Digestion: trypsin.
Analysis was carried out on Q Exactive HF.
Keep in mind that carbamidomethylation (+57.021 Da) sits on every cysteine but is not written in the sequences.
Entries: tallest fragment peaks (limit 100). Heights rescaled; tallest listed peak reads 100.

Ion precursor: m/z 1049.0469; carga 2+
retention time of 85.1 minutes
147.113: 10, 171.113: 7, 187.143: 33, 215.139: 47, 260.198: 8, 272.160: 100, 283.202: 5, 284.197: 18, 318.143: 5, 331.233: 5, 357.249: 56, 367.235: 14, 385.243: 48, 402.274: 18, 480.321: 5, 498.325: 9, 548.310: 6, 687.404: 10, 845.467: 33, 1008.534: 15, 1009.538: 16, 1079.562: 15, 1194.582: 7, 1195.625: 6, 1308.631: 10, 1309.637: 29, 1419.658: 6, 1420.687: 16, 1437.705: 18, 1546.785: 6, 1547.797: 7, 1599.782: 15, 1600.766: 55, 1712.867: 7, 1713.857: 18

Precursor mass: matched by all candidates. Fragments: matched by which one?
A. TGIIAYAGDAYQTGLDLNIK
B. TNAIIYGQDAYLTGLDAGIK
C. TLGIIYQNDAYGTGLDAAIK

Candidate C: TLGIIYQNDAYGTGLDAAIK.

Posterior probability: 0.99
Fragment assignments: 147.113 [y1]; 171.113 [int. LG]; 187.143 [a2]; 215.139 [b2]; 260.198 [y2]; 272.160 [b3]; 284.197 [int. LGI]; 331.233 [y3]; 357.249 [a4]; 367.235 [b4-H2O]; 385.243 [b4]; 402.274 [y4]; 480.321 [b5-H2O]; 498.325 [b5]; 687.404 [y7]; 845.467 [y9]; 1008.534 [y10]; 1009.538 [y10 isotope]; 1079.562 [y11]; 1194.582 [y12]; 1308.631 [y13]; 1309.637 [b12]; 1419.658 [y14-NH3]; 1599.782 [y15]; 1712.867 [y16]